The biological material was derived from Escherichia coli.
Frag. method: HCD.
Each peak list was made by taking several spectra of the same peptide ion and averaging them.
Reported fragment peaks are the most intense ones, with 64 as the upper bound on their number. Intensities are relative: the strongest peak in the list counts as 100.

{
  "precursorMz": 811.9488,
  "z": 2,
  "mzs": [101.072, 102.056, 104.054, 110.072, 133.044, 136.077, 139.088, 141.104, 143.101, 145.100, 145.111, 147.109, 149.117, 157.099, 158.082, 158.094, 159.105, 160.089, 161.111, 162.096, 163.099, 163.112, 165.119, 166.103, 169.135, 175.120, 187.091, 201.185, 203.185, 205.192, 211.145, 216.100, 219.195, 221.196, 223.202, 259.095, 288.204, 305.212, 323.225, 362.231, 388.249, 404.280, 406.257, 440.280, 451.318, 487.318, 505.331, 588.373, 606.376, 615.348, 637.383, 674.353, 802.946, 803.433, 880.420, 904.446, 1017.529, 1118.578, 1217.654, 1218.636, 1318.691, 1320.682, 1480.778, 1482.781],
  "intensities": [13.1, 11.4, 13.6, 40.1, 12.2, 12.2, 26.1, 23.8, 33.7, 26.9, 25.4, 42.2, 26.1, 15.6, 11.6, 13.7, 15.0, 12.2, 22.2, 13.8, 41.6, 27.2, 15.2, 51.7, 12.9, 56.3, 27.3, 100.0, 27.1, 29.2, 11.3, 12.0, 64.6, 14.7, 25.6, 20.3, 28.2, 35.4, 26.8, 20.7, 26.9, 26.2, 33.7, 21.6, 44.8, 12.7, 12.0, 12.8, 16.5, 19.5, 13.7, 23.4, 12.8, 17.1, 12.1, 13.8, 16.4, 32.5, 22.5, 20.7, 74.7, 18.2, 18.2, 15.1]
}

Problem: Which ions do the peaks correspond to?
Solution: 102.056 -> immonium E, 158.094 -> y1-NH3, 175.120 -> y1, 288.204 -> y2, 305.212 -> tag ion, 406.257 -> b1, 487.318 -> b2-H2O, 505.331 -> b2, 588.373 -> b3-H2O, 606.376 -> b3, 674.353 -> y6, 802.946 -> precursor-H2O++, 803.433 -> precursor-NH3++, 904.446 -> y8, 1017.529 -> y9, 1118.578 -> y10, 1217.654 -> y11

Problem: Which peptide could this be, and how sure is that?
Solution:
#1 (+304.21)-TVTLTEAGEELR	99%